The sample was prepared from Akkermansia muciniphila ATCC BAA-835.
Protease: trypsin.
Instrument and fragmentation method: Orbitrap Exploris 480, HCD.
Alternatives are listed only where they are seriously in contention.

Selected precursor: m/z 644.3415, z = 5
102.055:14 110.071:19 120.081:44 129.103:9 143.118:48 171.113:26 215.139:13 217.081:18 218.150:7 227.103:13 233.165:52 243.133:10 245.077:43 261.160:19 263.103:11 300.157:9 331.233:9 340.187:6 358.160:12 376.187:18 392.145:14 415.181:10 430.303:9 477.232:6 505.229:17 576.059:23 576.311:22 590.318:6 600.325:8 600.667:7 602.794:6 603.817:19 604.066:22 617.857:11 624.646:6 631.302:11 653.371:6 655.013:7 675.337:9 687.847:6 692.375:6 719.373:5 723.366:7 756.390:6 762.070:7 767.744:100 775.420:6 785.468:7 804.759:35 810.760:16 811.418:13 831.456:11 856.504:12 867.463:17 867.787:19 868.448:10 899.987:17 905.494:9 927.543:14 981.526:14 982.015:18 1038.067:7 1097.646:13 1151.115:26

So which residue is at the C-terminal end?
Lysine (K).

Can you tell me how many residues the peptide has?
The peptide is 29 residues long.

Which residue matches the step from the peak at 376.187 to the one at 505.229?
The residue matching the gap of 129.042 is glutamate (E), residue mass 129.043.

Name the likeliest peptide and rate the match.
LFDELGIEPEIYHLNEAHGLAAAFHVLAK
Estimated confidence: confident

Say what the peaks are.
218.150 y2, 331.233 y3, 430.303 y4, 785.468 y7, 856.504 y8, 927.543 y9, 1097.646 y11, 617.857 y12(2+), 653.371 y13(2+), 831.456 y16(2+), 899.987 y17(2+), 600.325 y17(3+), 981.526 y18(2+), 1038.067 y19(2+), 692.375 y19(3+), 1151.115 y21(2+), 767.744 y21(3+), 810.760 y22(3+), 867.463 y24(3+), 261.160 b2, 376.187 b3, 505.229 b4, 675.337 b6, 129.103 y1-H2O, 233.165 a2, 477.232 a4, 143.118 LG-CO internal, 171.113 LG internal, 215.139 EL-CO internal, 217.081 DE-CO internal, 227.103 EP internal, 243.133 EL internal, 245.077 DE internal, 263.103 FD internal, 300.157 ELG internal, 340.187 IEP internal, 358.160 DEL internal, 392.145 FDE internal, 415.181 DELG internal, 102.055 immonium E, 110.071 immonium H, 120.081 immonium F

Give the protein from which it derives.
Alpha-glucan phosphorylase (Amuc_0235, B2UMC9), residues 172 to 200.